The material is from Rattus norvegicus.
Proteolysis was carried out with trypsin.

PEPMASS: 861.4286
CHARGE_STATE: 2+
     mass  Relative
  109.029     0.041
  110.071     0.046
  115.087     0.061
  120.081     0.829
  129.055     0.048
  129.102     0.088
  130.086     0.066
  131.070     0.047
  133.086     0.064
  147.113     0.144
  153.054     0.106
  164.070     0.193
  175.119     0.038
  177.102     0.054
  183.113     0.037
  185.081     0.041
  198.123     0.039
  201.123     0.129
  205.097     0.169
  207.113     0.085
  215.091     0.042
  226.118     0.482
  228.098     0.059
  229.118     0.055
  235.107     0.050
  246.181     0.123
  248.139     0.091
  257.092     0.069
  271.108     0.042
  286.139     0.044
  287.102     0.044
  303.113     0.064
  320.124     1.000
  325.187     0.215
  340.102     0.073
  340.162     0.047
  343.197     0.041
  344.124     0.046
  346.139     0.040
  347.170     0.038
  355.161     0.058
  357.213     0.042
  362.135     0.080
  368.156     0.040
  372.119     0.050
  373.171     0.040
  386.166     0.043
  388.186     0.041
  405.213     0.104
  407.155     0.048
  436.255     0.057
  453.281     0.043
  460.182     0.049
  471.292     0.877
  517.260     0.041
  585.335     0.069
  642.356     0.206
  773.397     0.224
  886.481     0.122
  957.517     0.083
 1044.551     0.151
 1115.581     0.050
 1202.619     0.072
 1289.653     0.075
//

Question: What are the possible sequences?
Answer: FGDLSSASAIMGNPQVK
How sure: 99%

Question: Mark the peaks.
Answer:
- y1, 147.113
- y2, 246.181
- y4, 471.292
- y5, 585.335
- y6, 642.356
- y7, 773.397
- y8, 886.481
- y9, 957.517
- y10, 1044.551
- y11, 1115.581
- y12, 1202.619
- y13, 1289.653
- b2, 205.097
- b3, 320.124
- y1-H2O, 129.102
- y1-NH3, 130.086
- y3-NH3, 357.213
- y4-H2O, 453.281
- a2, 177.102
- LS-H2O internal, 183.113
- PQ-CO internal, 198.123
- LS internal, 201.123
- PQ internal, 226.118
- DL internal, 229.118
- GDL internal, 286.139
- MGN internal, 303.113
- PQV internal, 325.187
- NPQ internal, 340.162
- ASAI internal, 343.197
- GDLS internal, 373.171
- immonium F, 120.081

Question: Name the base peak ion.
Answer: For m/z 320.124, the assignment is b3: the first 3 residues (FGD), charge 1+.

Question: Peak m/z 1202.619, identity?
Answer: The peak at m/z 1202.619 is y12: the last 12 residues (SASAIMGNPQVK), charge 1+.

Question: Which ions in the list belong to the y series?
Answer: y1, y2, y4, y5, y6, y7, y8, y9, y10, y11, y12 and y13.